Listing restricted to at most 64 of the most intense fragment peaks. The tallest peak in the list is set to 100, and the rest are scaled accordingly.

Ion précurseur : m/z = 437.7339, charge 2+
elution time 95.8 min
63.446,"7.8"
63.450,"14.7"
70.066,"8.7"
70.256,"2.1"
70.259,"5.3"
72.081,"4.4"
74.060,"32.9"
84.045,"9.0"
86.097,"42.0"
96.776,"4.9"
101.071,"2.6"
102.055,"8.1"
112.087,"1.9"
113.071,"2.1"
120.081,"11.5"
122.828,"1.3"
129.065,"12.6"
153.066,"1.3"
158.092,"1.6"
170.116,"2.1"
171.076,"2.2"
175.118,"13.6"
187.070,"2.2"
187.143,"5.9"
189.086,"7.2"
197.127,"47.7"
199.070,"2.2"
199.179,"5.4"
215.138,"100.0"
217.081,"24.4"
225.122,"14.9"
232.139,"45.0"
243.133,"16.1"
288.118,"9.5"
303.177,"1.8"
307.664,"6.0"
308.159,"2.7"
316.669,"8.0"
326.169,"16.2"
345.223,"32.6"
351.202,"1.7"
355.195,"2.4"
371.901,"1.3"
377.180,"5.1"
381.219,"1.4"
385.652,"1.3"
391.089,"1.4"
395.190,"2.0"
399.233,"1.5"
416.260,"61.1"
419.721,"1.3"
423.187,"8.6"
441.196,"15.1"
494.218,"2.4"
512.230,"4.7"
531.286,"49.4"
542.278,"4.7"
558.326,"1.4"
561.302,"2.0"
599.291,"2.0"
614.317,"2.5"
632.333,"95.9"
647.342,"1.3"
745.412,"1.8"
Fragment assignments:
y1 175.118
y2 232.139
y3 345.223
y4 416.260
y5 531.286
y6 632.333
y6^2+ 316.669
y7 745.412
b2 243.133
y1-NH3 158.092
y4-NH3 399.233
y6-H2O 614.317
y6-H2O^2+ 307.664
y6-NH3^2+ 308.159
b2-H2O 225.122
b3-H2O 326.169
b4-H2O 441.196
b5-H2O 512.230
a1 102.055
a2 215.138
internal-DA 187.070
internal-TD-CO 189.086
internal-TD-H2O 199.070
internal-TD 217.081
internal-TDA 288.118
immonium T 74.060
immonium E-H2O 84.045
immonium L/I 86.097
immonium R-NH3 112.087
Rank 1: EITDALGR
Certainty: 0.99
Elemental formula: C36H63N11O14 | Monoisotopic mass: 873.4556 Da | Cleavages seen: 7 of 7 | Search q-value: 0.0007

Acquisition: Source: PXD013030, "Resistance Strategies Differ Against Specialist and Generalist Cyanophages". Sample conditions: organism: Synechococcus; treatment: cyanophage infection. Digestion of the proteins employed trypsin. Spectra from Q Exactive, fragmentation method HCD.